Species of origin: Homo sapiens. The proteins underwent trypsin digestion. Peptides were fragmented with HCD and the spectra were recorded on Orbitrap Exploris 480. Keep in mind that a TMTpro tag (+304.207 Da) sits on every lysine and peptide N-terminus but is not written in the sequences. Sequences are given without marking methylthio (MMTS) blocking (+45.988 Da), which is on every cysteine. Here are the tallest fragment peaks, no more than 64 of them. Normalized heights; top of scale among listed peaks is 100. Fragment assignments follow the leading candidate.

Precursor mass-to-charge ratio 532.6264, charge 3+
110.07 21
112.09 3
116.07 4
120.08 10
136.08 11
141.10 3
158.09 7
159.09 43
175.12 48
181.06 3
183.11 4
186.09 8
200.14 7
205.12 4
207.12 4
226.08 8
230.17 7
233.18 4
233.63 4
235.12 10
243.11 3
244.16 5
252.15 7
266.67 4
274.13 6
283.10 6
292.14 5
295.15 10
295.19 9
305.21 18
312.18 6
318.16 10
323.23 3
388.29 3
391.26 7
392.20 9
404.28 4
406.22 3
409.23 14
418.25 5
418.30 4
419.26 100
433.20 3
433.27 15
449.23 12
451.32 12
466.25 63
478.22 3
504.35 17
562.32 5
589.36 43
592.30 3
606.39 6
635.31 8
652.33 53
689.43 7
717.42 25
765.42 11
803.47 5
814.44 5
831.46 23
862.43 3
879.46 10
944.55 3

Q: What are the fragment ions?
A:
419.26	b1
466.25	y4
652.33	y5
175.12	y1
159.09	W immonium
589.36	b3
717.42	b4
831.46	b5
110.07	H immonium
305.21	intact tag
504.35	a2
409.23	y3
449.23	y4-17
765.42	y6
318.16	y5-17(2+)
879.46	y7
295.15	y2-17
235.12	PH internal
392.20	y3-17
635.31	y5-17
186.09	GQ internal
158.09	y1-17
689.43	a4
391.26	a1
312.18	y2
814.44	b5-17
803.47	a5
292.14	GPH internal
205.12	y3(2+)
207.12	PH-28 internal
233.63	y4(2+)
862.43	y7-17
112.09	R-17 immonium
478.22	WGPH internal
243.11	QN internal
944.55	b6

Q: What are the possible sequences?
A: NLGQNLWGPHR
Estimated confidence: 0.99
Lower-ranked matches: none found

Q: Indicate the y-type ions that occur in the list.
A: y1, y2, y3, y4, y5, y6 and y7.